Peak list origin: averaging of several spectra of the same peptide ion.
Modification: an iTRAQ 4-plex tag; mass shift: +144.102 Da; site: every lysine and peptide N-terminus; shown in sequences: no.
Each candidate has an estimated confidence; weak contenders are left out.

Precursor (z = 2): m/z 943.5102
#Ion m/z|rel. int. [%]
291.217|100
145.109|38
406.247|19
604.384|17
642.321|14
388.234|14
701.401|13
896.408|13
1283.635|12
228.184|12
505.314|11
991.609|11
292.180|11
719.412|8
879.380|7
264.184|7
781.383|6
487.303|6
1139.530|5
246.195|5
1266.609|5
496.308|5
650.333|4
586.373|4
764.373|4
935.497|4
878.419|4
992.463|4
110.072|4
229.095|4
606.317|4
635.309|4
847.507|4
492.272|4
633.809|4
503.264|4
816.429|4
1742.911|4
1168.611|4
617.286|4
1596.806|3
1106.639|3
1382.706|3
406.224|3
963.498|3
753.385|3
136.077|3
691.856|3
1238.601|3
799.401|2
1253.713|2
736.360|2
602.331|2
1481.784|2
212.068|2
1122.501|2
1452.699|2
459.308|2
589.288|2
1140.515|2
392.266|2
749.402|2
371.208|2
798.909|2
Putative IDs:
#1 FNNNFNKDVVDK (almost certain)
Modifications: only the fixed ones; Calculated mass: 1885.0059 Da; Explained intensity: 61%; Cleavages seen: 9 of 11; Protein match: Merozoite surface protein 1 (MSP1, Q8I0U8); Order not fixed by the main ion series: N3-F5
Peaks accounted for: y1 291.217 | tag ion 145.109 | y2 406.247 | y4 604.384 | y2-H2O 388.234 | y5-H2O 701.401 | y3 505.314 | y6 991.609 | b1 292.180 | y5 719.412 | a1 264.184 | b5 781.383 | y3-H2O 487.303 | y6^2 496.308 | y4-H2O 586.373 | internal NN 229.095 | a3 492.272 | b4-NH3 617.286 | b2 406.224 | a5 753.385

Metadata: The biological material was derived from Plasmodium falciparum. The experiment used HCD for fragmentation.